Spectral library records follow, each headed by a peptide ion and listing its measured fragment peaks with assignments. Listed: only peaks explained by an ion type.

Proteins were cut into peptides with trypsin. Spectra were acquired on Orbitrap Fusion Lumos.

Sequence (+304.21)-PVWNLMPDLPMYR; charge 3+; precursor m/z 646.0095
159.091	156	Imm-W
213.086	110	internal PD
228.134	41	internal NL
229.100	47	internal MP
301.129	147	internal WN
305.215	178	intact tag
321.154	81	y(2)-NH3+
473.340	111	a(2)+
501.335	882	b(2)+
549.248	158	y(4)-NH3+
566.273	391	y(4)+
662.330	63	y(5)-NH3+
679.358	841	y(5)+
687.414	313	b(3)+
773.465	86	a(4)+
794.384	147	y(6)+
801.455	968	b(4)+
874.406	45	y(7)-NH3+
891.436	999	y(7)+
914.537	202	b(5)+
1022.480	99	y(8)+
Estimated confidence: very strong